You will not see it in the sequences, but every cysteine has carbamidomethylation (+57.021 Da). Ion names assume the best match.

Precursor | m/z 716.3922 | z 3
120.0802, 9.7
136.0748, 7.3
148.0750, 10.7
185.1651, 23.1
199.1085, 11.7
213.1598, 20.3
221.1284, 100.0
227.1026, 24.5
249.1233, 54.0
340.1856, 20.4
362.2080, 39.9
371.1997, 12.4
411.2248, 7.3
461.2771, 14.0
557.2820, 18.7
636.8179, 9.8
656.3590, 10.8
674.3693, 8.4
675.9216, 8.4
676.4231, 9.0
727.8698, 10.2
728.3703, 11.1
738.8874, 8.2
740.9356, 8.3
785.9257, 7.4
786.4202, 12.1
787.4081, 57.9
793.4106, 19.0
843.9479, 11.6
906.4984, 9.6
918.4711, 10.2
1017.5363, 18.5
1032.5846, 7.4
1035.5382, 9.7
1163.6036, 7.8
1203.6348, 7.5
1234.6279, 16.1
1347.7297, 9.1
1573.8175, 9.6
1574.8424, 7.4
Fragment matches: 371.1997 is y3 | 557.2820 is y4 | 656.3590 is y5 | 793.4106 is y6 | 906.4984 is y7 | 1035.5382 is y8 | 1163.6036 is y9 | 1234.6279 is y10 | 1347.7297 is y11 | 674.3693 is y11++ | 738.8874 is y12++ | 1573.8175 is y13 | 787.4081 is y13++ | 843.9479 is y14++ | 249.1233 is b2 | 362.2080 is b3 | 461.2771 is b4 | 1017.5363 is y8-H2O | 221.1284 is a2 | 185.1651 is int(LV-CO) | 199.1085 is int(PE-CO) | 213.1598 is int(LV) | 227.1026 is int(PE) | 340.1856 is int(IPE) | 411.2248 is int(PELA) | 120.0802 is imm F
Candidate peptides: {"TFLVIPELAQELHVWTDK[+8.0142]": "99%"}
Mods: a heavy SILAC label on K18; Precursor mass error: -0.3 ppm; Explained intensity: 81%; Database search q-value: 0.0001

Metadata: Sample origin: Homo sapiens. Experimental condition: strain: HEK293T; material: cells; extract: FLAG pull-down of PP7-tagged RNA. Proteins were digested with trypsin. Note that the data were acquired on Orbitrap Fusion with HCD fragmentation.